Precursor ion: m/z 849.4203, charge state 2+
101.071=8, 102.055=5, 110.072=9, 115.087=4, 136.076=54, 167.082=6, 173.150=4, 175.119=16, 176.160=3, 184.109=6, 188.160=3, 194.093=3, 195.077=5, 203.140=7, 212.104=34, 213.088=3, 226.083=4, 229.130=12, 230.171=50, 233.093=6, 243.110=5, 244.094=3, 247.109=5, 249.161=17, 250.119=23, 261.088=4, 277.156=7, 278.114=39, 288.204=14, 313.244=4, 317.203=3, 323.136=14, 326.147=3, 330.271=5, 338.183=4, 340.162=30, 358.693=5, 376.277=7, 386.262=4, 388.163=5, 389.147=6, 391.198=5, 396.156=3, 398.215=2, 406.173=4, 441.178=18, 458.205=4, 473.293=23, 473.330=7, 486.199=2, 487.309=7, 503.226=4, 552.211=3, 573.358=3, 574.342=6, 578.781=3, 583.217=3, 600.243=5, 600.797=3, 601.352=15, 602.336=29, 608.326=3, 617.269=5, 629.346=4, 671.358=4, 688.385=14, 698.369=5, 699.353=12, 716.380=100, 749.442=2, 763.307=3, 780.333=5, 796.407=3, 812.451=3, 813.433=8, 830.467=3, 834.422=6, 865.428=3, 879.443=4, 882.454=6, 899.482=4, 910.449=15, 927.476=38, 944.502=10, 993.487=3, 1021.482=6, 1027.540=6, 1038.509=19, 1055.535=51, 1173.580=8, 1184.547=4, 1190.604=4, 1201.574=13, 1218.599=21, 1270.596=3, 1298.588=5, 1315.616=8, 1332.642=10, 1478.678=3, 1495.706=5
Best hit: DK(tmt)ENPNQYNYIA
Est. probability: 99%
Mods: a TMT 6/10/11-plex tag on K2
Monoisotopic mass: 1696.8260 Da
Error: +0.1 ppm
Explained intensity: 74%
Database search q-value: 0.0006
Protein: Cullin-4B (CUL4B, Q13620)
Protein positions: 902-913
Residues the ladder does not order: D1-K2, I11-A12
Peak assignments:
b(4)	716.380
imm Y	136.076
b(7)	1055.535
cleaved tag	230.171
internal YN	278.114
b(6)	927.476
internal NP	212.104
internal PNQ	340.162
b(3)	602.336
internal YN-CO	250.119
b(2)	473.293
b(8)	1218.599
b(7)-NH3	1038.509
internal YNY	441.178
internal YI-CO	249.161
internal K(tmt)EN	601.352
b(6)-NH3	910.449
a(4)	688.385
b(8)-NH3	1201.574
b(4)-NH3	699.353
b(9)	1332.642
b(5)	813.433
imm Q	101.071
b(9)-NH3	1315.616
internal K(tmt)E	487.309
y(2)	203.140
internal YI	277.156
a(7)	1027.540
internal NP-CO	184.109
a(3)	574.342
internal PNQYNY	780.333
internal NYI	391.198
internal PNQYN	617.269
b(10)	1495.706
internal NQ	243.110
imm E	102.055
b(4)-H2O	698.369
internal PNQY	503.226
a(8)	1190.604
a(6)	899.482
internal EN-H2O	226.083
internal NQY	406.173
internal EN	244.094
b(8)-H2O++	600.797
b(10)-NH3	1478.678
b(5)-NH3	796.407
internal NPN	326.147

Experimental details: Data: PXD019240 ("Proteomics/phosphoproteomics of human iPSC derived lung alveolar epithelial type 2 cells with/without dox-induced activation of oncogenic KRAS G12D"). The origin of the sample is Homo sapiens. Experimental condition: strain: iPSC line with NKX2-1 GFP and SFTPC tdTomato reporters; material: iPSC-derived alveolar epithelial type 2 cells; genotype: doxycycline-inducible KRAS G12D in AAVS1; extract: whole proteome; tmt mix: doxycycline vs vehicle. Proteins were subjected to digestion with trypsin. Measured on Q Exactive HF-X. Where isotope peaks gave a fragment's charge, it was converted to its singly charged m/z.